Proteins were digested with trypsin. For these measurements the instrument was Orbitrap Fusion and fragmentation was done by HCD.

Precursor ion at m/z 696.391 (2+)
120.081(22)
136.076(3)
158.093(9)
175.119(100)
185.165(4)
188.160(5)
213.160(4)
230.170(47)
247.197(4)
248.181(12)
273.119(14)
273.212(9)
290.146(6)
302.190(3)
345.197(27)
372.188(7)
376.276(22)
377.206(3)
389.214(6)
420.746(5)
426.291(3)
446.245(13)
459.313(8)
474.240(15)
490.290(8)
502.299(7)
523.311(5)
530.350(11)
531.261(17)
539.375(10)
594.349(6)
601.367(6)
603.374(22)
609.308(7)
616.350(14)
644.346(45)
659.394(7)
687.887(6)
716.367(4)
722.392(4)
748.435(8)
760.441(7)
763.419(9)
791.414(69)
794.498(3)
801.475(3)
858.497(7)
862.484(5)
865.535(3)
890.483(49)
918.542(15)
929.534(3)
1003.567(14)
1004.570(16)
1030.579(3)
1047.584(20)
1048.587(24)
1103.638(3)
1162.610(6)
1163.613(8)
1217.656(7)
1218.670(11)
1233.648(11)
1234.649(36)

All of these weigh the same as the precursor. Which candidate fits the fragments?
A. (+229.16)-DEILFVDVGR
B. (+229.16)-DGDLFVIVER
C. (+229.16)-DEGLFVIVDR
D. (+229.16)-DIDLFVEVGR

C = (+229.16)-DEGLFVIVDR.

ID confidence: 0.99
Annotation: 120.08: immonium F | 158.09: y1-NH3 | 175.12: y1 | 185.17: internal VI-CO | 213.16: internal VI | 230.17: cleaved tag | 273.12: y2-NH3 | 290.15: y2 | 345.20: b1 | 372.19: y3-NH3 | 389.21: y3 | 446.25: a2 | 474.24: b2 | 502.30: y4 | 531.26: b3 | 601.37: y5 | 616.35: a4 | 644.35: b4 | 748.44: y6 | 763.42: a5 | 791.41: b5 | 862.48: a6 | 890.48: b6 | 918.54: y8 | 1003.57: b7 | 1004.57: b7 iso1 | 1047.58: y9 | 1048.59: y9 iso1 | 1217.66: b9